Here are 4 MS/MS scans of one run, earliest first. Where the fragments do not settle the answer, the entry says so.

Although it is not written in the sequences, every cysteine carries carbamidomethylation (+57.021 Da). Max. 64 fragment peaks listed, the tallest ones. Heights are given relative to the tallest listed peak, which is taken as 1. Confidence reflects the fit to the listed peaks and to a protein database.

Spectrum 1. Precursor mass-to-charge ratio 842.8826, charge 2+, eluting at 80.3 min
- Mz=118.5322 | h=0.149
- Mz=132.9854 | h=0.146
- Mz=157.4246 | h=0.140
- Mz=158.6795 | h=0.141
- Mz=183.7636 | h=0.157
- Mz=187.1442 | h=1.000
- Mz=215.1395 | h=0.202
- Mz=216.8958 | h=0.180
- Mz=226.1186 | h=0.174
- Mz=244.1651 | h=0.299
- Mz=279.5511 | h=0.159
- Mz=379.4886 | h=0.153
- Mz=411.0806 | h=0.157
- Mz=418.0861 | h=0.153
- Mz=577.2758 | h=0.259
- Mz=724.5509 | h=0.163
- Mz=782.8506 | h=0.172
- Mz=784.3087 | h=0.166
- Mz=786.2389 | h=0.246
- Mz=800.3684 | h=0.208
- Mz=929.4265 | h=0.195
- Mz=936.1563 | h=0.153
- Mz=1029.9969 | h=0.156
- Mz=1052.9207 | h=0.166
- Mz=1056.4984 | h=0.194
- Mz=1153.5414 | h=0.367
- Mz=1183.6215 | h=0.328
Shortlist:
  TIDSDPQGAFCFQAK | 75%
Ions assigned:
- Mz=118.5322 | h=0.149 | assignment=n/a
- Mz=132.9854 | h=0.146 | assignment=n/a
- Mz=157.4246 | h=0.140 | assignment=n/a
- Mz=158.6795 | h=0.141 | assignment=n/a
- Mz=183.7636 | h=0.157 | assignment=n/a
- Mz=187.1442 | h=1.000 | assignment=a2
- Mz=215.1395 | h=0.202 | assignment=b2
- Mz=216.8958 | h=0.180 | assignment=n/a
- Mz=226.1186 | h=0.174 | assignment=n/a
- Mz=244.1651 | h=0.299 | assignment=n/a
- Mz=279.5511 | h=0.159 | assignment=n/a
- Mz=379.4886 | h=0.153 | assignment=n/a
- Mz=411.0806 | h=0.157 | assignment=n/a
- Mz=418.0861 | h=0.153 | assignment=n/a
- Mz=577.2758 | h=0.259 | assignment=y10^2
- Mz=724.5509 | h=0.163 | assignment=n/a
- Mz=782.8506 | h=0.172 | assignment=n/a
- Mz=784.3087 | h=0.166 | assignment=n/a
- Mz=786.2389 | h=0.246 | assignment=n/a
- Mz=800.3684 | h=0.208 | assignment=y6
- Mz=929.4265 | h=0.195 | assignment=n/a
- Mz=936.1563 | h=0.153 | assignment=n/a
- Mz=1029.9969 | h=0.156 | assignment=n/a
- Mz=1052.9207 | h=0.166 | assignment=n/a
- Mz=1056.4984 | h=0.194 | assignment=y9
- Mz=1153.5414 | h=0.367 | assignment=y10
- Mz=1183.6215 | h=0.328 | assignment=n/a

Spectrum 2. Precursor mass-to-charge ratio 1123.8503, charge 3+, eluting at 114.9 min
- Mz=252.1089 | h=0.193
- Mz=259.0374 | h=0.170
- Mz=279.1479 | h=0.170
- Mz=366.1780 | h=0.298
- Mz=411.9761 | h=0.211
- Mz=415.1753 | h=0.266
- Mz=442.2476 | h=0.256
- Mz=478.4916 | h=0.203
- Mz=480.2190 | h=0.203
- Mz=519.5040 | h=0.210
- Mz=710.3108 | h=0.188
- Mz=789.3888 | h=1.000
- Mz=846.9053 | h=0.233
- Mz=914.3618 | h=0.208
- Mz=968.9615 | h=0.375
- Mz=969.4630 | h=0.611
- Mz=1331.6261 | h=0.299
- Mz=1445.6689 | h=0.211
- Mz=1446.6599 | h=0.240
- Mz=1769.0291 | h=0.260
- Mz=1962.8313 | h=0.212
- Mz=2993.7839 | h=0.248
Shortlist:
  LDHNTEFFTEAQPFN(deam)GRPNSMQVYIPCR | 90%
Error: -1.5 ppm
Ions assigned:
- Mz=252.1089 | h=0.193 | assignment=internal HN
- Mz=259.0374 | h=0.170 | assignment=n/a
- Mz=279.1479 | h=0.170 | assignment=n/a
- Mz=366.1780 | h=0.298 | assignment=b3
- Mz=411.9761 | h=0.211 | assignment=n/a
- Mz=415.1753 | h=0.266 | assignment=y3-NH3
- Mz=442.2476 | h=0.256 | assignment=n/a
- Mz=478.4916 | h=0.203 | assignment=n/a
- Mz=480.2190 | h=0.203 | assignment=b4
- Mz=519.5040 | h=0.210 | assignment=n/a
- Mz=710.3108 | h=0.188 | assignment=b6
- Mz=789.3888 | h=1.000 | assignment=y13^2
- Mz=846.9053 | h=0.233 | assignment=y14^2
- Mz=914.3618 | h=0.208 | assignment=n/a
- Mz=968.9615 | h=0.375 | assignment=y16^2
- Mz=969.4630 | h=0.611 | assignment=y16^2 isotope
- Mz=1331.6261 | h=0.299 | assignment=n/a
- Mz=1445.6689 | h=0.211 | assignment=y24^2
- Mz=1446.6599 | h=0.240 | assignment=n/a
- Mz=1769.0291 | h=0.260 | assignment=n/a
- Mz=1962.8313 | h=0.212 | assignment=n/a
- Mz=2993.7839 | h=0.248 | assignment=n/a

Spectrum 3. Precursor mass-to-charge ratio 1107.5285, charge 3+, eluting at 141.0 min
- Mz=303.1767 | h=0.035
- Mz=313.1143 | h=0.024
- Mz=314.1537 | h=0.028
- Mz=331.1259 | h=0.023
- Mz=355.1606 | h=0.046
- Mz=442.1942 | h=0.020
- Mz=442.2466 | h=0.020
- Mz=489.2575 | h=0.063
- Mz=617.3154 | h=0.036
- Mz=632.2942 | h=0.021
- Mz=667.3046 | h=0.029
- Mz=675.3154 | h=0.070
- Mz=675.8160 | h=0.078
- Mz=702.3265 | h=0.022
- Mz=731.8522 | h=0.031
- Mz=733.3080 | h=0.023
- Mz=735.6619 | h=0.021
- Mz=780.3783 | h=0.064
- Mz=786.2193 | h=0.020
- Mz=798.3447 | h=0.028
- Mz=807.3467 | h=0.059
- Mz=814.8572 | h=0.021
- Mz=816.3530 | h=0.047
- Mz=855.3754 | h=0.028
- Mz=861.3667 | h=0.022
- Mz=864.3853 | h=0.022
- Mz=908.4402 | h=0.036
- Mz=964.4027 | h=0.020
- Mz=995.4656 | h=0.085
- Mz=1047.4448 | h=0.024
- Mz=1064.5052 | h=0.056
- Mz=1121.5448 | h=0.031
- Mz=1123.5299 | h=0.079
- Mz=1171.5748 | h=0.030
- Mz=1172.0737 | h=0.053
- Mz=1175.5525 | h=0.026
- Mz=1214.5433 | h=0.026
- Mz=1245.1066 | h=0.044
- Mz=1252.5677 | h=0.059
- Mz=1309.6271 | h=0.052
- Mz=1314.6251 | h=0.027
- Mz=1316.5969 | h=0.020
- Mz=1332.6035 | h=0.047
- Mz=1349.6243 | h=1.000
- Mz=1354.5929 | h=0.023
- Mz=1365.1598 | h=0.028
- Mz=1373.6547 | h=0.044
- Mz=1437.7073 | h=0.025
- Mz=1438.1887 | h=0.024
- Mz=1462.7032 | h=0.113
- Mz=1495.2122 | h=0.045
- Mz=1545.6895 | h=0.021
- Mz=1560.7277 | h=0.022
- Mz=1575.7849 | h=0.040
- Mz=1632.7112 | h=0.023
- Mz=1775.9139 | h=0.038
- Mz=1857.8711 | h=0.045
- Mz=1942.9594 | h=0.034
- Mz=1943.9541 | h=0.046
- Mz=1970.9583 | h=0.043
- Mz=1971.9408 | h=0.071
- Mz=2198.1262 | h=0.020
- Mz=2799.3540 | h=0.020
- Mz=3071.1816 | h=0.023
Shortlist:
  AHHSSHLGQQEHLKPGQDHNAMQRMMSAR via the M+1 peak | 60%
Ions assigned:
- Mz=303.1767 | h=0.035 | assignment=n/a
- Mz=313.1143 | h=0.024 | assignment=n/a
- Mz=314.1537 | h=0.028 | assignment=n/a
- Mz=331.1259 | h=0.023 | assignment=n/a
- Mz=355.1606 | h=0.046 | assignment=n/a
- Mz=442.1942 | h=0.020 | assignment=n/a
- Mz=442.2466 | h=0.020 | assignment=n/a
- Mz=489.2575 | h=0.063 | assignment=n/a
- Mz=617.3154 | h=0.036 | assignment=n/a
- Mz=632.2942 | h=0.021 | assignment=n/a
- Mz=667.3046 | h=0.029 | assignment=n/a
- Mz=675.3154 | h=0.070 | assignment=b12^2
- Mz=675.8160 | h=0.078 | assignment=b12^2 isotope
- Mz=702.3265 | h=0.022 | assignment=n/a
- Mz=731.8522 | h=0.031 | assignment=b13^2
- Mz=733.3080 | h=0.023 | assignment=n/a
- Mz=735.6619 | h=0.021 | assignment=n/a
- Mz=780.3783 | h=0.064 | assignment=n/a
- Mz=786.2193 | h=0.020 | assignment=n/a
- Mz=798.3447 | h=0.028 | assignment=n/a
- Mz=807.3467 | h=0.059 | assignment=n/a
- Mz=814.8572 | h=0.021 | assignment=n/a
- Mz=816.3530 | h=0.047 | assignment=n/a
- Mz=855.3754 | h=0.028 | assignment=n/a
- Mz=861.3667 | h=0.022 | assignment=n/a
- Mz=864.3853 | h=0.022 | assignment=n/a
- Mz=908.4402 | h=0.036 | assignment=n/a
- Mz=964.4027 | h=0.020 | assignment=n/a
- Mz=995.4656 | h=0.085 | assignment=n/a
- Mz=1047.4448 | h=0.024 | assignment=n/a
- Mz=1064.5052 | h=0.056 | assignment=y9-NH3
- Mz=1121.5448 | h=0.031 | assignment=n/a
- Mz=1123.5299 | h=0.079 | assignment=n/a
- Mz=1171.5748 | h=0.030 | assignment=n/a
- Mz=1172.0737 | h=0.053 | assignment=n/a
- Mz=1175.5525 | h=0.026 | assignment=n/a
- Mz=1214.5433 | h=0.026 | assignment=n/a
- Mz=1245.1066 | h=0.044 | assignment=n/a
- Mz=1252.5677 | h=0.059 | assignment=n/a
- Mz=1309.6271 | h=0.052 | assignment=n/a
- Mz=1314.6251 | h=0.027 | assignment=y11-H2O
- Mz=1316.5969 | h=0.020 | assignment=n/a
- Mz=1332.6035 | h=0.047 | assignment=y11
- Mz=1349.6243 | h=1.000 | assignment=b12
- Mz=1354.5929 | h=0.023 | assignment=n/a
- Mz=1365.1598 | h=0.028 | assignment=n/a
- Mz=1373.6547 | h=0.044 | assignment=n/a
- Mz=1437.7073 | h=0.025 | assignment=n/a
- Mz=1438.1887 | h=0.024 | assignment=n/a
- Mz=1462.7032 | h=0.113 | assignment=b13
- Mz=1495.2122 | h=0.045 | assignment=n/a
- Mz=1545.6895 | h=0.021 | assignment=n/a
- Mz=1560.7277 | h=0.022 | assignment=n/a
- Mz=1575.7849 | h=0.040 | assignment=n/a
- Mz=1632.7112 | h=0.023 | assignment=y14
- Mz=1775.9139 | h=0.038 | assignment=n/a
- Mz=1857.8711 | h=0.045 | assignment=y16
- Mz=1942.9594 | h=0.034 | assignment=n/a
- Mz=1943.9541 | h=0.046 | assignment=n/a
- Mz=1970.9583 | h=0.043 | assignment=y17
- Mz=1971.9408 | h=0.071 | assignment=n/a
- Mz=2198.1262 | h=0.020 | assignment=n/a
- Mz=2799.3540 | h=0.020 | assignment=n/a
- Mz=3071.1816 | h=0.023 | assignment=n/a

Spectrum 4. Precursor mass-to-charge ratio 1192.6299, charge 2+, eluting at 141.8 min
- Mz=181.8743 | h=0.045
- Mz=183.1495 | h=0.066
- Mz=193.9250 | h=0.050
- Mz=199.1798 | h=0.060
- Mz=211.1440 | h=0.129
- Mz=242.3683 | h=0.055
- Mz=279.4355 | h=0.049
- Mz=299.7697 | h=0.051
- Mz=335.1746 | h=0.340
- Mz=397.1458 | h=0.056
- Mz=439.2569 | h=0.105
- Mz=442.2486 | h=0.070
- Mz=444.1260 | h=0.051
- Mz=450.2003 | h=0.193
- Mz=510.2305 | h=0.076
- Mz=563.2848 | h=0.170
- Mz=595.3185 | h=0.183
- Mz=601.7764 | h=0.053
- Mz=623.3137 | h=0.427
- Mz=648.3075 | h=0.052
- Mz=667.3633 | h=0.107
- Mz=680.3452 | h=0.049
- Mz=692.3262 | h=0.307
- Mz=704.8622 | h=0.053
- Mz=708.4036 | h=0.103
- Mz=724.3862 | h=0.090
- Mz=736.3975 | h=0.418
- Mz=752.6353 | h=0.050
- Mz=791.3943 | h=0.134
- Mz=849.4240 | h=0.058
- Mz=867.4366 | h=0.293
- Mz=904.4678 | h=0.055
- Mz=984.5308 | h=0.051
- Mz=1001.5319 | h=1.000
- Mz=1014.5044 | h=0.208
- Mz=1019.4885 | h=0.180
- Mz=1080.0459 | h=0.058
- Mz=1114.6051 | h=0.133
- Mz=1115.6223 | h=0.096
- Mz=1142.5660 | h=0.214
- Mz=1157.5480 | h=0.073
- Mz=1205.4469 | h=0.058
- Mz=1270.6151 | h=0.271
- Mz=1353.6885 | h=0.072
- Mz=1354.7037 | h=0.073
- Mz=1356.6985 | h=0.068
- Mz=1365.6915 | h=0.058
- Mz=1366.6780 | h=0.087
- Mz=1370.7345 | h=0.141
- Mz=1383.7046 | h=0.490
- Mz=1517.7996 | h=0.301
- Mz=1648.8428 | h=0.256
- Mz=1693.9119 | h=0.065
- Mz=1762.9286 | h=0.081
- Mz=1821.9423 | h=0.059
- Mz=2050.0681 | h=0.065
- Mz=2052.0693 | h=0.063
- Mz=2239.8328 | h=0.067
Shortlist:
  LLSDGHLMFQQIPLVEIDGMK | 90%
Error: +7.2 ppm
Ions assigned:
- Mz=181.8743 | h=0.045 | assignment=n/a
- Mz=183.1495 | h=0.066 | assignment=internal IP-CO
- Mz=193.9250 | h=0.050 | assignment=n/a
- Mz=199.1798 | h=0.060 | assignment=a2
- Mz=211.1440 | h=0.129 | assignment=internal IP
- Mz=242.3683 | h=0.055 | assignment=n/a
- Mz=279.4355 | h=0.049 | assignment=n/a
- Mz=299.7697 | h=0.051 | assignment=n/a
- Mz=335.1746 | h=0.340 | assignment=y3
- Mz=397.1458 | h=0.056 | assignment=internal SDGH
- Mz=439.2569 | h=0.105 | assignment=internal PLVE
- Mz=442.2486 | h=0.070 | assignment=n/a
- Mz=444.1260 | h=0.051 | assignment=n/a
- Mz=450.2003 | h=0.193 | assignment=y4
- Mz=510.2305 | h=0.076 | assignment=n/a
- Mz=563.2848 | h=0.170 | assignment=y5
- Mz=595.3185 | h=0.183 | assignment=a6
- Mz=601.7764 | h=0.053 | assignment=n/a
- Mz=623.3137 | h=0.427 | assignment=b6
- Mz=648.3075 | h=0.052 | assignment=n/a
- Mz=667.3633 | h=0.107 | assignment=internal PLVEID
- Mz=680.3452 | h=0.049 | assignment=n/a
- Mz=692.3262 | h=0.307 | assignment=y6
- Mz=704.8622 | h=0.053 | assignment=n/a
- Mz=708.4036 | h=0.103 | assignment=a7
- Mz=724.3862 | h=0.090 | assignment=n/a
- Mz=736.3975 | h=0.418 | assignment=b7
- Mz=752.6353 | h=0.050 | assignment=n/a
- Mz=791.3943 | h=0.134 | assignment=y7
- Mz=849.4240 | h=0.058 | assignment=b8-H2O
- Mz=867.4366 | h=0.293 | assignment=b8
- Mz=904.4678 | h=0.055 | assignment=n/a
- Mz=984.5308 | h=0.051 | assignment=n/a
- Mz=1001.5319 | h=1.000 | assignment=y9
- Mz=1014.5044 | h=0.208 | assignment=b9
- Mz=1019.4885 | h=0.180 | assignment=n/a
- Mz=1080.0459 | h=0.058 | assignment=n/a
- Mz=1114.6051 | h=0.133 | assignment=y10
- Mz=1115.6223 | h=0.096 | assignment=n/a
- Mz=1142.5660 | h=0.214 | assignment=b10
- Mz=1157.5480 | h=0.073 | assignment=n/a
- Mz=1205.4469 | h=0.058 | assignment=n/a
- Mz=1270.6151 | h=0.271 | assignment=b11
- Mz=1353.6885 | h=0.072 | assignment=n/a
- Mz=1354.7037 | h=0.073 | assignment=n/a
- Mz=1356.6985 | h=0.068 | assignment=n/a
- Mz=1365.6915 | h=0.058 | assignment=b12-H2O
- Mz=1366.6780 | h=0.087 | assignment=b12-NH3
- Mz=1370.7345 | h=0.141 | assignment=y12
- Mz=1383.7046 | h=0.490 | assignment=b12
- Mz=1517.7996 | h=0.301 | assignment=y13
- Mz=1648.8428 | h=0.256 | assignment=y14
- Mz=1693.9119 | h=0.065 | assignment=n/a
- Mz=1762.9286 | h=0.081 | assignment=n/a
- Mz=1821.9423 | h=0.059 | assignment=b16
- Mz=2050.0681 | h=0.065 | assignment=b18
- Mz=2052.0693 | h=0.063 | assignment=n/a
- Mz=2239.8328 | h=0.067 | assignment=n/a

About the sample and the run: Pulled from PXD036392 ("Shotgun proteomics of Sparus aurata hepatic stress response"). Organism of origin: Sparus aurata. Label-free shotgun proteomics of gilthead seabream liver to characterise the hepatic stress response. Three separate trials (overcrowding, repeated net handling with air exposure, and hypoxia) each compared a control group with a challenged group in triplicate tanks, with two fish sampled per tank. Sample conditions: material: liver; trial: net handling; time: 45 days. The proteins underwent trypsin digestion. Instrument for these spectra: Q Exactive.